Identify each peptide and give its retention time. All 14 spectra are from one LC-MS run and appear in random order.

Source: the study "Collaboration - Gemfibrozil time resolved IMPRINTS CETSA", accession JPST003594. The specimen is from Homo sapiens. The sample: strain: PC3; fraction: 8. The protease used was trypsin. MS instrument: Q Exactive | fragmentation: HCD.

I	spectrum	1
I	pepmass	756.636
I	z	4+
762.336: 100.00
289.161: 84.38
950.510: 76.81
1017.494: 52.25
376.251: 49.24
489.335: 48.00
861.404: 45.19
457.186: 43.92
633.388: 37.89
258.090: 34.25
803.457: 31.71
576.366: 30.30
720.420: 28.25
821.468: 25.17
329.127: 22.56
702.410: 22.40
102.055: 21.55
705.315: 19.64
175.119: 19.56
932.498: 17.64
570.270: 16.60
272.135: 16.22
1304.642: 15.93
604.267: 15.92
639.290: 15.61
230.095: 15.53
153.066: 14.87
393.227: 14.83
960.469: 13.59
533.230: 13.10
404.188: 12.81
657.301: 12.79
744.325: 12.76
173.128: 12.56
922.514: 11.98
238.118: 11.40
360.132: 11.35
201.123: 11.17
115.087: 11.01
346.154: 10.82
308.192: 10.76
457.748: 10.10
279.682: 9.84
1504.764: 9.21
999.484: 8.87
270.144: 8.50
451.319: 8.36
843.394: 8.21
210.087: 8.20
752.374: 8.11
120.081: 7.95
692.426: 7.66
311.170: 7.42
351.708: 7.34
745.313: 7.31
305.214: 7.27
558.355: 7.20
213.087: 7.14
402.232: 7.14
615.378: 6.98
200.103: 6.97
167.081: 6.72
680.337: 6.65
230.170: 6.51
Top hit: (tmtpro)-ALSGSTEPC(cam)AQLSISSIGVVGTAEDNR - 99%
Explained peaks: 102.055 -> immonium E, 173.128 -> internal LS-CO, 175.119 -> y1+, 200.103 -> internal AQ, 201.123 -> internal LS, 230.095 -> internal PC(cam)-CO, 258.090 -> internal PC(cam), 272.135 -> y2-NH3+, 289.161 -> y2+, 305.214 -> whole tag, 329.127 -> internal PC(cam)A, 360.132 -> internal C(cam)AQ, 376.251 -> b1+, 404.188 -> y3+, 457.186 -> internal PC(cam)AQ, 489.335 -> b2+, 533.230 -> y4+, 558.355 -> b3-H2O+, 570.270 -> internal PC(cam)AQL, 576.366 -> b3+, 604.267 -> y5+, 615.378 -> b4-H2O+, 633.388 -> b4+, 657.301 -> internal PC(cam)AQLS, 692.426 -> a5+, 702.410 -> b5-H2O+, 705.315 -> y6+, 720.420 -> b5+, 744.325 -> y7-H2O+, 745.313 -> y7-NH3+, 752.374 -> precursor-NH3++++, 762.336 -> y7+, 803.457 -> b6-H2O+, 821.468 -> b6+, 843.394 -> y8-H2O+, 861.404 -> y8+, 922.514 -> a7+, 932.498 -> b7-H2O+, 950.510 -> b7+, 960.469 -> y9+, 999.484 -> y10-H2O+, 1017.494 -> y10+, 1304.642 -> y13+, 1504.764 -> y15+
RT (min): 61.9

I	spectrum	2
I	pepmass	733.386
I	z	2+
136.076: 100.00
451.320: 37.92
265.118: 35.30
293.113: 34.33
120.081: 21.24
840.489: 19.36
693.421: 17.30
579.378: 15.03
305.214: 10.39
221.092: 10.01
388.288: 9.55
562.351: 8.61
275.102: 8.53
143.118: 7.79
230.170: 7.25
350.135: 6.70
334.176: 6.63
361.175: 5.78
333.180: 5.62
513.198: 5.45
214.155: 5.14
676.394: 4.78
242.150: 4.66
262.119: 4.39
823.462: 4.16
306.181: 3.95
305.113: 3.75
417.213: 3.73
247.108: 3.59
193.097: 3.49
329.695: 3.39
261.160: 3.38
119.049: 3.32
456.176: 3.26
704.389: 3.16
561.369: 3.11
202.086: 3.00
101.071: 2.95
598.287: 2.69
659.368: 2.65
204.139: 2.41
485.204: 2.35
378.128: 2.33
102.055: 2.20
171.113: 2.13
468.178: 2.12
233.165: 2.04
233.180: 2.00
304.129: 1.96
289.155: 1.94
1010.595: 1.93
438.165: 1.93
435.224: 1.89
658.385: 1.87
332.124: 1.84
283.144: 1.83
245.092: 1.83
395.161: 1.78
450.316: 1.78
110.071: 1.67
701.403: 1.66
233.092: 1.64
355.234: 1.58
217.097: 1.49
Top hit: YEYGIFNQK(tmtpro) - 99%
Explained peaks: 101.071 -> immonium Q, 102.055 -> immonium E, 120.081 -> immonium F, 136.076 -> immonium Y, 143.118 -> internal GI-CO, 171.113 -> internal GI, 193.097 -> internal YG-CO, 221.092 -> internal YG, 233.165 -> internal IF-CO, 261.160 -> internal IF, 262.119 -> internal FN, 265.118 -> a2+, 275.102 -> b2-H2O+, 293.113 -> b2+, 305.214 -> whole tag, 332.124 -> internal EYG-H2O, 334.176 -> internal YGI, 350.135 -> internal EYG, 438.165 -> b3-H2O+, 451.320 -> y1+, 456.176 -> b3+, 485.204 -> a4+, 513.198 -> b4+, 561.369 -> y2-H2O+, 562.351 -> y2-NH3+, 579.378 -> y2+, 676.394 -> y3-NH3+, 693.421 -> y3+, 823.462 -> y4-NH3+, 840.489 -> y4+, 1010.595 -> y6+
RT (min): 47.3

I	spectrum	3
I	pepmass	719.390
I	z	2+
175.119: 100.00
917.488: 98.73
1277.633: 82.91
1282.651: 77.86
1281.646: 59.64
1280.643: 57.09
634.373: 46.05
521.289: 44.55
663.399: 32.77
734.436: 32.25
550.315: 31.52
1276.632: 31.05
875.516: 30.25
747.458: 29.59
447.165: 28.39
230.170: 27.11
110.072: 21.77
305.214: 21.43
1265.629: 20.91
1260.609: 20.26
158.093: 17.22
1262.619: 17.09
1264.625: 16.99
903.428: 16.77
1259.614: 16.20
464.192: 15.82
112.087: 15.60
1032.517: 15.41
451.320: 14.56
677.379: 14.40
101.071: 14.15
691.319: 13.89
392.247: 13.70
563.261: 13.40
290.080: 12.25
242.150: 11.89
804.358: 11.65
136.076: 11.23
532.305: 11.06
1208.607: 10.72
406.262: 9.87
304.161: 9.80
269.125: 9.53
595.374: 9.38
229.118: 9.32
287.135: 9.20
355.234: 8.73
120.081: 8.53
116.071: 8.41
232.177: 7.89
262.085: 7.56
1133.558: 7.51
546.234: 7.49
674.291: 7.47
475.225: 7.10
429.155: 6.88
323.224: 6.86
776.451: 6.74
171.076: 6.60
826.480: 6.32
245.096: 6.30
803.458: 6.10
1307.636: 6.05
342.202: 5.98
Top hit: (tmtpro)-TN(deam)LLQVC(cam)ER - 99%
Explained peaks: 101.071 -> immonium Q, 112.087 -> immonium R-NH3, 158.093 -> y1-NH3+, 175.119 -> y1+, 287.135 -> y2-NH3+, 304.161 -> y2+, 305.214 -> whole tag, 342.202 -> internal N(deam)LL, 355.234 -> internal LLQ, 406.262 -> b1+, 447.165 -> y3-NH3+, 464.192 -> y3+, 521.289 -> b2+, 546.234 -> y4-NH3+, 563.261 -> y4+, 634.373 -> b3+, 674.291 -> y5-NH3+, 691.319 -> y5+, 747.458 -> b4+, 875.516 -> b5+, 917.488 -> y7+, 1032.517 -> y8+
RT (min): 47.1

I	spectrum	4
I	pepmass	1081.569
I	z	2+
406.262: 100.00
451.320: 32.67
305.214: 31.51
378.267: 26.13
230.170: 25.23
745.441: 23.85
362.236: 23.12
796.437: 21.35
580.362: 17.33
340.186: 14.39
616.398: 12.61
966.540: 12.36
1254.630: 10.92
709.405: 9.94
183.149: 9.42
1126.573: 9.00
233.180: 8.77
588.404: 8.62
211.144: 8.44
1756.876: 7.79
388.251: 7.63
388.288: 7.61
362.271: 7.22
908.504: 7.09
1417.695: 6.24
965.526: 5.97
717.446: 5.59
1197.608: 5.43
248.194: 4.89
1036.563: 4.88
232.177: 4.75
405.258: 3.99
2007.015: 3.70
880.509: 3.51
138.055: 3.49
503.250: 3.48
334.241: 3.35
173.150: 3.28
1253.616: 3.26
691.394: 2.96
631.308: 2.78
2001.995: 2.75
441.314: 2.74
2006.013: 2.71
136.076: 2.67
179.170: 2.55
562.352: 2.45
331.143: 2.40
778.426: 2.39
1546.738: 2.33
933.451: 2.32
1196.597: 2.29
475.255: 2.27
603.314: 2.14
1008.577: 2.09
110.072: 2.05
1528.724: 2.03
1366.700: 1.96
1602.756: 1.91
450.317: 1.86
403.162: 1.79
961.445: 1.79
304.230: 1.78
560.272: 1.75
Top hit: (tmtpro)-TPLEYGAC(cam)GLSEEK(tmtpro) - 99%
Explained peaks: 136.076 -> immonium Y, 183.149 -> internal PL-CO, 211.144 -> internal PL, 305.214 -> whole tag, 331.143 -> internal C(cam)GL, 340.186 -> internal PLE, 378.267 -> a1+, 406.262 -> b1+, 451.320 -> y1+, 503.250 -> internal PLEY, 560.272 -> internal PLEYG, 562.352 -> y2-H2O+, 580.362 -> y2+, 588.404 -> a3+, 616.398 -> b3+, 631.308 -> internal PLEYGA, 691.394 -> y3-H2O+, 709.405 -> y3+, 717.446 -> a4+, 745.441 -> b4+, 778.426 -> y4-H2O+, 796.437 -> y4+, 880.509 -> a5+, 908.504 -> b5+, 965.526 -> b6+, 966.540 -> y6+, 1036.563 -> b7+, 1126.573 -> y7+, 1196.597 -> b8+, 1197.608 -> y8+, 1253.616 -> b9+, 1254.630 -> y9+, 1366.700 -> b10+, 1417.695 -> y10+, 1528.724 -> y11-H2O+, 1546.738 -> y11+, 1756.876 -> y13+
RT (min): 51.2

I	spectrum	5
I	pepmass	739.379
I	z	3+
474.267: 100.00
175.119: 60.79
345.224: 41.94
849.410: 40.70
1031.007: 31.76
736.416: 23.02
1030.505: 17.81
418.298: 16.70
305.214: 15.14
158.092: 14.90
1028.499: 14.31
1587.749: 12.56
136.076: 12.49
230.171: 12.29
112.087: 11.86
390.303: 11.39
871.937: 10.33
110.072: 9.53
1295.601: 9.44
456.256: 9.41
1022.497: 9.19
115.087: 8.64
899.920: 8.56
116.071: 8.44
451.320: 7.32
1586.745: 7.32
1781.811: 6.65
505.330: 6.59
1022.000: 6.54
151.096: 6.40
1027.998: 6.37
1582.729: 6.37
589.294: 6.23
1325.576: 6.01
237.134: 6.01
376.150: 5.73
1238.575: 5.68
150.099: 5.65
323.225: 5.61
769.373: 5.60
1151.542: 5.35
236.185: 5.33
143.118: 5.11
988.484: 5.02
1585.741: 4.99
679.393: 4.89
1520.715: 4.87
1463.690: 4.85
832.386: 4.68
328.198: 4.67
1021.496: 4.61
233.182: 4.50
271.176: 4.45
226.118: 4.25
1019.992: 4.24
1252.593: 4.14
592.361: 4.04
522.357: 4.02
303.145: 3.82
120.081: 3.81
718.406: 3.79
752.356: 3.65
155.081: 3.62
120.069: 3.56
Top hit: (tmtpro)-ISSSGPAGSYRPYDEGLR - 99%
Explained peaks: 112.087 -> immonium R-NH3, 136.076 -> immonium Y, 155.081 -> internal GP, 158.092 -> y1-NH3+, 175.119 -> y1+, 226.118 -> internal GPA, 271.176 -> y2-NH3+, 305.214 -> whole tag, 328.198 -> y3-NH3+, 345.224 -> y3+, 376.150 -> internal PYD, 390.303 -> a1+, 418.298 -> b1+, 456.256 -> y4-H2O+, 474.267 -> y4+, 505.330 -> b2+, 589.294 -> y5+, 592.361 -> b3+, 679.393 -> b4+, 718.406 -> b5-H2O+, 736.416 -> b5+, 752.356 -> y6+, 769.373 -> y14++, 832.386 -> y7-NH3+, 849.410 -> y7+, 871.937 -> b14++, 899.920 -> y17++, 988.484 -> y8-NH3+, 1151.542 -> y9-NH3+, 1238.575 -> y10-NH3+, 1295.601 -> y11-NH3+, 1463.690 -> y13-NH3+, 1520.715 -> y14-NH3+, 1781.811 -> y17-NH3+
RT (min): 41.4

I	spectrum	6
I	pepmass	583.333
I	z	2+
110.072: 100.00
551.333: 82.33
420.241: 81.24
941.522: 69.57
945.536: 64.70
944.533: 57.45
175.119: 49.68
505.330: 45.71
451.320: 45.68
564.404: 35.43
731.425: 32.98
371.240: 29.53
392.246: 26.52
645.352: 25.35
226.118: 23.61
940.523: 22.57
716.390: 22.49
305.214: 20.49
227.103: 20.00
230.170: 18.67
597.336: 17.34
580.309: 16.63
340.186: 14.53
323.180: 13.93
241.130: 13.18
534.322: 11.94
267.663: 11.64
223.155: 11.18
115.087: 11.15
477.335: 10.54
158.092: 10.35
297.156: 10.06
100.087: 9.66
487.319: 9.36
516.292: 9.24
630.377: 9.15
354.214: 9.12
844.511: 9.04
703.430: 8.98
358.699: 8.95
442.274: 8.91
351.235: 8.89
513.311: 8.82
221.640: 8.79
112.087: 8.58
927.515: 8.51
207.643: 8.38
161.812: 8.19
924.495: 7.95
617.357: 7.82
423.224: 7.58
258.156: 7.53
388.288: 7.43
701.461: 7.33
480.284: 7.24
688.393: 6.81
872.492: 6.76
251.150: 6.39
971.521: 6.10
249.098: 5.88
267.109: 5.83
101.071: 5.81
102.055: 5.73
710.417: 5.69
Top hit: (tmtpro)-SIPELM(ox)R - 99%
Explained peaks: 102.055 -> immonium E, 112.087 -> immonium R-NH3, 158.092 -> y1-NH3+, 175.119 -> y1+, 258.156 -> y2-CH4SO+, 305.214 -> whole tag, 371.240 -> y3-CH4SO+, 392.246 -> b1+, 477.335 -> a2+, 487.319 -> b2-H2O+, 505.330 -> b2+, 551.333 -> precursor-CH4SO++, 597.336 -> y5-CH4SO+, 703.430 -> a4+, 710.417 -> y6-CH4SO+, 731.425 -> b4+, 844.511 -> b5+
RT (min): 41.5

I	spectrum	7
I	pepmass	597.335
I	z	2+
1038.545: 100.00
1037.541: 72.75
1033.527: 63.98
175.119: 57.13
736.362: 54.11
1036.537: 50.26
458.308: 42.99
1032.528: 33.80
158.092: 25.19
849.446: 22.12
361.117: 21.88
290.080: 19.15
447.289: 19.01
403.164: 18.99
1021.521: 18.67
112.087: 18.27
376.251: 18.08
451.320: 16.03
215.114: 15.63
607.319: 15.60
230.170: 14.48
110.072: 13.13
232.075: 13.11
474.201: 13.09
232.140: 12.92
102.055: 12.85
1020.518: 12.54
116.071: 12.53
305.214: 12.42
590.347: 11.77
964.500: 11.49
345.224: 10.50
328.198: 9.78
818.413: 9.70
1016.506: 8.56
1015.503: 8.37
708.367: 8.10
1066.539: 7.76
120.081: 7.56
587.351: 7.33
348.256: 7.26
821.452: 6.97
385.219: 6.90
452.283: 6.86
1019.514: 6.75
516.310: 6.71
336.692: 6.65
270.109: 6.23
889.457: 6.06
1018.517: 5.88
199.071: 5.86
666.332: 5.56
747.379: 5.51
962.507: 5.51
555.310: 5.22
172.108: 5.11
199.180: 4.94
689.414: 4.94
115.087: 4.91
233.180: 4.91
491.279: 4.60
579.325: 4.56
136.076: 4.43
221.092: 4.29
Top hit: (tmtpro)-AAC(cam)ELLGR - 99%
Explained peaks: 102.055 -> immonium E, 112.087 -> immonium R-NH3, 158.092 -> y1-NH3+, 175.119 -> y1+, 215.114 -> y2-NH3+, 232.140 -> y2+, 305.214 -> whole tag, 328.198 -> y3-NH3+, 345.224 -> y3+, 348.256 -> a1+, 361.117 -> internal AC(cam)E, 376.251 -> b1+, 403.164 -> internal C(cam)EL, 447.289 -> b2+, 458.308 -> y4+, 474.201 -> internal AC(cam)EL, 579.325 -> a3+, 587.351 -> y5+, 607.319 -> b3+, 708.367 -> a4+, 736.362 -> b4+, 747.379 -> y6+, 818.413 -> y7+, 821.452 -> a5+, 849.446 -> b5+
RT (min): 42.1

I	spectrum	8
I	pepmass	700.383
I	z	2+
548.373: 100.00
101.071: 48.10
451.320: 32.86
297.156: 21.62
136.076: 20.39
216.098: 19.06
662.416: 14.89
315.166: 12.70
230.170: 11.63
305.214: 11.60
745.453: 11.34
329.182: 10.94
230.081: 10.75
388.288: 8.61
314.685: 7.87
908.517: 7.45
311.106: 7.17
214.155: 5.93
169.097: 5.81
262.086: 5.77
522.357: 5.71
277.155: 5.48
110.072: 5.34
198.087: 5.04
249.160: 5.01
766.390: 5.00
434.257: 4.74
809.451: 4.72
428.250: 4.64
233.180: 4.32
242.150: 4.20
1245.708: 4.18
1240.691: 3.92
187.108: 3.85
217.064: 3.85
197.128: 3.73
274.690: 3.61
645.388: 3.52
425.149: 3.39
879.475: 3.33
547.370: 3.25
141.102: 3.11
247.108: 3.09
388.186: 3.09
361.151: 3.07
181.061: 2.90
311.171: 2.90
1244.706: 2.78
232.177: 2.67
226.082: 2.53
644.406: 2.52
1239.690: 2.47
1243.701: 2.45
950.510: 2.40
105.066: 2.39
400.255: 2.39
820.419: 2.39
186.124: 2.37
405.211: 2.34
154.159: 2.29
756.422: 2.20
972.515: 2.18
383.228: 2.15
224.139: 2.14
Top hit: VSQLYM(ox)NPK(tmtpro) - 99%
Explained peaks: 101.071 -> immonium Q, 136.076 -> immonium Y, 169.097 -> b2-H2O+, 187.108 -> b2+, 198.087 -> internal SQ-H2O, 214.155 -> internal QL-CO, 216.098 -> internal SQ, 242.150 -> internal QL, 249.160 -> internal LY-CO, 262.086 -> internal M(ox)N, 277.155 -> internal LY, 297.156 -> b3-H2O+, 305.214 -> whole tag, 311.106 -> internal YM(ox), 311.171 -> internal SQL-H2O, 315.166 -> b3+, 329.182 -> internal SQL, 400.255 -> a4+, 405.211 -> internal QLY, 425.149 -> internal YM(ox)N, 428.250 -> b4+, 451.320 -> y1+, 548.373 -> y2+, 644.406 -> y3-H2O+, 645.388 -> y3-NH3+, 662.416 -> y3+, 745.453 -> y4-CH4SO+, 809.451 -> y4+, 908.517 -> y5-CH4SO+, 972.515 -> y5+
RT (min): 34.2

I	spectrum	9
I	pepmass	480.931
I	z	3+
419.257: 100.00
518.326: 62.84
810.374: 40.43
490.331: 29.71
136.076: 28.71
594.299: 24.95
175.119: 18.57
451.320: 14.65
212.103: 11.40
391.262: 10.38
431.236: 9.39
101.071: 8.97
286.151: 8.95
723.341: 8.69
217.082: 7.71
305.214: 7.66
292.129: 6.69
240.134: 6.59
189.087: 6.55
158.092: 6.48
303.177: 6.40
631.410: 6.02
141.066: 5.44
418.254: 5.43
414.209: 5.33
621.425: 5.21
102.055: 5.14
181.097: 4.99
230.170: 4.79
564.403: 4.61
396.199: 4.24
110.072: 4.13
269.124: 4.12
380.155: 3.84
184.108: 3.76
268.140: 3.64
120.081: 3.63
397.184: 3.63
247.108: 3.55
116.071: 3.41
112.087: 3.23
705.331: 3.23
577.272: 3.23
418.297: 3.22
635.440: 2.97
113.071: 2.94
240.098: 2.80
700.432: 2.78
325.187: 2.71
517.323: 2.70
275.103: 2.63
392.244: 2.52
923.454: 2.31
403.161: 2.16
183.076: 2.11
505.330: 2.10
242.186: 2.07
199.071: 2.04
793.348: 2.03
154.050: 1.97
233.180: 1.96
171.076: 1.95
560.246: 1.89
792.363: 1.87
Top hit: (tmtpro)-NVLSEYQQR - 99%
Explained peaks: 101.071 -> immonium Q, 102.055 -> immonium E, 112.087 -> immonium R-NH3, 136.076 -> immonium Y, 158.092 -> y1-NH3+, 175.119 -> y1+, 189.087 -> internal SE-CO, 199.071 -> internal SE-H2O, 217.082 -> internal SE, 286.151 -> y2-NH3+, 292.129 -> internal YQ, 303.177 -> y2+, 305.214 -> whole tag, 391.262 -> a1+, 414.209 -> y3-NH3+, 419.257 -> b1+, 431.236 -> y3+, 490.331 -> a2+, 518.326 -> b2+, 577.272 -> y4-NH3+, 594.299 -> y4+, 631.410 -> b3+, 700.432 -> b4-H2O+, 705.331 -> y5-H2O+, 723.341 -> y5+, 792.363 -> y6-H2O+, 793.348 -> y6-NH3+, 810.374 -> y6+, 923.454 -> y7+
RT (min): 40.2

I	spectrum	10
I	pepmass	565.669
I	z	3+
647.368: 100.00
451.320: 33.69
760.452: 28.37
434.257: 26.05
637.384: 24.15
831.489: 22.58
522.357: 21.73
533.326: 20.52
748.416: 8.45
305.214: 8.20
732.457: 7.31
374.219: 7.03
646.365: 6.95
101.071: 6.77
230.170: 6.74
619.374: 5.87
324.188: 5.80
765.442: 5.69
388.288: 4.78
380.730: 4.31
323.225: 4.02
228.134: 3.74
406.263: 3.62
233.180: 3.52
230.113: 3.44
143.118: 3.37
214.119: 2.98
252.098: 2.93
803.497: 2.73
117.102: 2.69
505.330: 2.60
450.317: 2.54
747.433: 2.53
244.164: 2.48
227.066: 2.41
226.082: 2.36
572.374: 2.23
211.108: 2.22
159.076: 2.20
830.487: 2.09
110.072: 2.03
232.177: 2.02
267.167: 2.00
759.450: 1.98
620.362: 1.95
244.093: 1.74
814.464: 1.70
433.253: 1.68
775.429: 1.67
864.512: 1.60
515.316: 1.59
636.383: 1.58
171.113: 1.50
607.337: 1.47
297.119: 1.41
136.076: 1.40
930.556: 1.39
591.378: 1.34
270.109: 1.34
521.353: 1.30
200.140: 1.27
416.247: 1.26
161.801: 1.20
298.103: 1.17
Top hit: (tmtpro)-EVNLAVQN(deam)AK(tmtpro) - 99%
Explained peaks: 101.071 -> immonium Q, 143.118 -> internal AV-CO, 171.113 -> internal AV, 200.140 -> internal NL-CO, 214.119 -> internal VN, 228.134 -> internal NL, 244.093 -> internal QN(deam), 305.214 -> whole tag, 406.263 -> a1+, 434.257 -> b1+, 451.320 -> y1+, 505.330 -> a2+, 515.316 -> b2-H2O+, 522.357 -> y2+, 533.326 -> b2+, 619.374 -> a3+, 620.362 -> y3-NH3+, 637.384 -> y3+, 647.368 -> b3+, 732.457 -> a4+, 747.433 -> y4-H2O+, 748.416 -> y4-NH3+, 760.452 -> b4+, 765.442 -> y4+, 803.497 -> a5+, 814.464 -> b5-NH3+, 831.489 -> b5+, 864.512 -> y5+, 930.556 -> b6+
RT (min): 46.3

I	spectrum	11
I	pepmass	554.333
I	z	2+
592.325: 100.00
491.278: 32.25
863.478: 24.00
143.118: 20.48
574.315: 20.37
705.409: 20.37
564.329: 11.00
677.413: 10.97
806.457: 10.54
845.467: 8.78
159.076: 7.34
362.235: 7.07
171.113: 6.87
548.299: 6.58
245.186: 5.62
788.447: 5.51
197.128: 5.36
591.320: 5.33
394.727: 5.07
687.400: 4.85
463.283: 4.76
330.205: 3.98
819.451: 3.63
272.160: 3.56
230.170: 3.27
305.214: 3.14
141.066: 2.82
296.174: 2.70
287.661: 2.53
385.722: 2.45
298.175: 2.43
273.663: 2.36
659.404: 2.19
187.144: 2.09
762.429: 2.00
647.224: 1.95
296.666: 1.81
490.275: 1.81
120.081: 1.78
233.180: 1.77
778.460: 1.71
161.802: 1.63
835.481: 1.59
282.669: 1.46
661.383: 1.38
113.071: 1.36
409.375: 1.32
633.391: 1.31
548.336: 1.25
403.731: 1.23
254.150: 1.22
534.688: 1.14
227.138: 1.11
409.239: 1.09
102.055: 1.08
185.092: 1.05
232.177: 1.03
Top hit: (tmtpro)-GETITGLL - 99%
Explained peaks: 102.055 -> immonium E, 141.066 -> internal TG-H2O, 143.118 -> internal GL-CO, 159.076 -> internal TG, 171.113 -> internal GL, 245.186 -> y2+, 254.150 -> internal ITG-H2O, 272.160 -> internal ITG, 305.214 -> whole tag, 362.235 -> b1+, 463.283 -> a2+, 491.278 -> b2+, 564.329 -> a3+, 574.315 -> b3-H2O+, 592.325 -> b3+, 677.413 -> a4+, 687.400 -> b4-H2O+, 705.409 -> b4+, 778.460 -> a5+, 788.447 -> b5-H2O+, 806.457 -> b5+, 835.481 -> a6+, 845.467 -> b6-H2O+, 863.478 -> b6+
RT (min): 65.4

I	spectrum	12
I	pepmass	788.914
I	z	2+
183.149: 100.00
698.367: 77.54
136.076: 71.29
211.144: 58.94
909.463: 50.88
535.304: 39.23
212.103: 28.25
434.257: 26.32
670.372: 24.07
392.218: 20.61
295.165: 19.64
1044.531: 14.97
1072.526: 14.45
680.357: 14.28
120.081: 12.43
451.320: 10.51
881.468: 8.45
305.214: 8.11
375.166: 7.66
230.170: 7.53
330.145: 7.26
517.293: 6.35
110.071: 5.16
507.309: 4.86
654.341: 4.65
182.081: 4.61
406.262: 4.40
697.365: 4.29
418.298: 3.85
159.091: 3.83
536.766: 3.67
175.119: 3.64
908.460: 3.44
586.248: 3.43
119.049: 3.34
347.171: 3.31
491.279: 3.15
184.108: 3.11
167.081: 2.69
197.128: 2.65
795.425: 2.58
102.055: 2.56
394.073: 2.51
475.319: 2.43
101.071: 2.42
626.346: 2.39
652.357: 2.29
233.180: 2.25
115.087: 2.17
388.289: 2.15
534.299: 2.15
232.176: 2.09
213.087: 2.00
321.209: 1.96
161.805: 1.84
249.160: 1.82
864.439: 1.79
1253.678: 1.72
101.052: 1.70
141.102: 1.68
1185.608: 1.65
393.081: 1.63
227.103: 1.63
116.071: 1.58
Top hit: (tmtpro)-ETYPNYLPLY - 99%
Explained peaks: 102.055 -> immonium E, 136.076 -> immonium Y, 182.081 -> y1+, 183.149 -> internal LP-CO, 184.108 -> internal PN-CO, 211.144 -> internal LP, 212.103 -> internal PN, 295.165 -> y2+, 305.214 -> whole tag, 375.166 -> internal YPN, 392.218 -> y3+, 406.262 -> a1+, 434.257 -> b1+, 507.309 -> a2+, 517.293 -> b2-H2O+, 535.304 -> b2+, 670.372 -> a3+, 680.357 -> b3-H2O+, 698.367 -> b3+, 795.425 -> b4+, 881.468 -> a5+, 909.463 -> b5+, 1044.531 -> a6+, 1072.526 -> b6+, 1185.608 -> b7+
RT (min): 71.2

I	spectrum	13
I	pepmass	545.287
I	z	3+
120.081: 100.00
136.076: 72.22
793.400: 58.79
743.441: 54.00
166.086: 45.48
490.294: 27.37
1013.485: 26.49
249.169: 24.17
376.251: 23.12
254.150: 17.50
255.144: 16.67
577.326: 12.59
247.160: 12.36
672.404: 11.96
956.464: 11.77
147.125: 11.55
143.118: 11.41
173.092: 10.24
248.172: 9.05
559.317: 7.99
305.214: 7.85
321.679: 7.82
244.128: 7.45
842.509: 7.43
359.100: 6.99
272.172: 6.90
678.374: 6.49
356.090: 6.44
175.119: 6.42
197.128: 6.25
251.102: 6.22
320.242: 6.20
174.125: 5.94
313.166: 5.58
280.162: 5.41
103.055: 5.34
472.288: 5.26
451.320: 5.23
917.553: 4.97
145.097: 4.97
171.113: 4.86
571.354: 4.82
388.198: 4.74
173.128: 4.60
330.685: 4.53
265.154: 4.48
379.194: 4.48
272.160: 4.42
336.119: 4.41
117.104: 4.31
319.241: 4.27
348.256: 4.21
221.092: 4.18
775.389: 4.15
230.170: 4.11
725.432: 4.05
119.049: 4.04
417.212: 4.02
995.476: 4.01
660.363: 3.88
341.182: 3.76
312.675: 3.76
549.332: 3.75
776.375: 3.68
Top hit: (tmtpro)-ANSTDYGLTAAVF - 99%
Explained peaks: 120.081 -> immonium F, 136.076 -> immonium Y, 143.118 -> internal GL-CO, 145.097 -> internal TA-CO, 166.086 -> y1+, 171.113 -> internal GL, 173.092 -> internal TA, 221.092 -> internal YG, 244.128 -> internal TAA, 254.150 -> internal GLT-H2O, 265.154 -> y2+, 272.160 -> internal GLT, 305.214 -> whole tag, 336.119 -> internal DYG, 348.256 -> a1+, 376.251 -> b1+, 472.288 -> b2-H2O+, 490.294 -> b2+, 549.332 -> a3+, 559.317 -> b3-H2O+, 577.326 -> b3+, 660.363 -> b4-H2O+, 678.374 -> b4+, 775.389 -> b5-H2O+, 776.375 -> b5-NH3+, 793.400 -> b5+, 956.464 -> b6+, 995.476 -> b7-H2O+, 1013.485 -> b7+
RT (min): 68.9

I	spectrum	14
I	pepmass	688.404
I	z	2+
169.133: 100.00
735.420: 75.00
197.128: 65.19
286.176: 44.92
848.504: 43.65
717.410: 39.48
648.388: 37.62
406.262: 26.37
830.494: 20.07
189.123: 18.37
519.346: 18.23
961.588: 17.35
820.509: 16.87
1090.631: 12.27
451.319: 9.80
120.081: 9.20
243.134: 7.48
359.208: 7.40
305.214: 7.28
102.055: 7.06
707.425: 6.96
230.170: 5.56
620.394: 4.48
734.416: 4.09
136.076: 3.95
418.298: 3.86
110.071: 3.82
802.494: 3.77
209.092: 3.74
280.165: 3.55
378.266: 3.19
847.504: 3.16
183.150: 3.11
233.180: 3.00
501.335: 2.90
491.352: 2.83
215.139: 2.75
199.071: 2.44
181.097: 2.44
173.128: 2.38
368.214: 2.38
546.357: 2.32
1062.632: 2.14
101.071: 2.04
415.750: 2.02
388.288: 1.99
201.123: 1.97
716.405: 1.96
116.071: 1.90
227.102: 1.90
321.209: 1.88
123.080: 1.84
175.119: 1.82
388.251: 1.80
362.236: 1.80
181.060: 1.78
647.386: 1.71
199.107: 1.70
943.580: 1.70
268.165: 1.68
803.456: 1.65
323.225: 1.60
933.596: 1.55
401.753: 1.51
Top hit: (tmtpro)-TIESILEPVA - 99%
Explained peaks: 102.055 -> immonium E, 169.133 -> internal PV-CO, 173.128 -> internal SI-CO, 189.123 -> y2+, 197.128 -> internal PV, 199.107 -> internal EP-CO, 201.123 -> internal SI, 209.092 -> internal EP-H2O, 215.139 -> internal IE-CO, 227.102 -> internal EP, 243.134 -> internal IE, 268.165 -> y3-H2O+, 286.176 -> y3+, 305.214 -> whole tag, 378.266 -> a1+, 406.262 -> b1+, 491.352 -> a2+, 501.335 -> b2-H2O+, 519.346 -> b2+, 620.394 -> a3+, 648.388 -> b3+, 707.425 -> a4+, 717.410 -> b4-H2O+, 735.420 -> b4+, 820.509 -> a5+, 830.494 -> b5-H2O+, 848.504 -> b5+, 933.596 -> a6+, 943.580 -> b6-H2O+, 961.588 -> b6+, 1062.632 -> a7+, 1090.631 -> b7+
RT (min): 72.4